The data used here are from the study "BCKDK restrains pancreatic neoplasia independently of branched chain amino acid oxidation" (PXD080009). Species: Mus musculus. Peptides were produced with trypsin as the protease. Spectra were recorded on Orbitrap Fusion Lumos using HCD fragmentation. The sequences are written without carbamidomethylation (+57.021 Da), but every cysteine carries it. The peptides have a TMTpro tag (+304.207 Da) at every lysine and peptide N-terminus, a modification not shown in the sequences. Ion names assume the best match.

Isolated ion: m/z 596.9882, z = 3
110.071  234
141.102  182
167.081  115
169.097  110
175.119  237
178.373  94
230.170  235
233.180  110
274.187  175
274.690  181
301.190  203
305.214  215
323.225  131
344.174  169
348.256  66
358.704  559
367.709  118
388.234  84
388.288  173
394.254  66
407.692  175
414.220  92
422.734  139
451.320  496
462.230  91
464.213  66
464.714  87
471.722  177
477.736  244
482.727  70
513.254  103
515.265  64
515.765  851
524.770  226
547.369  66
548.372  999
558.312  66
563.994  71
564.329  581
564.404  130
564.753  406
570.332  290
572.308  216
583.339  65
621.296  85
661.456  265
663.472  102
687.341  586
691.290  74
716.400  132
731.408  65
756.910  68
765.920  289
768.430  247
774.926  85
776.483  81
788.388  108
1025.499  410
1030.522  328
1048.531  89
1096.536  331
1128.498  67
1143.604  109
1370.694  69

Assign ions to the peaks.
451.320 is y_1, 548.372 is y_2, 274.690 is y_2^2, 661.456 is y_3, 776.483 is y_4, 407.692 is b_4^2, 471.722 is b_5^2, 1128.498 is b_7, 564.753 is b_7^2, 621.296 is b_8^2, 301.190 is b_3-H3PO4^2, 716.400 is b_4-H3PO4, 358.704 is b_4-H3PO4^2, 422.734 is b_5-H3PO4^2, 1030.522 is b_7-H3PO4, 515.765 is b_7-H3PO4^2, 1143.604 is b_8-H3PO4, 572.308 is b_8-H3PO4^2, 564.329 is p-H3PO4^3, 305.214 is whole tag

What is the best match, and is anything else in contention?
- RAS(+79.97)DQADLPK | 99%

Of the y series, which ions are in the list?
y1, y2, y3 and y4.

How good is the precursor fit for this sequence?
The mass error is 0.0 ppm, as the calculated m/z is 596.9882.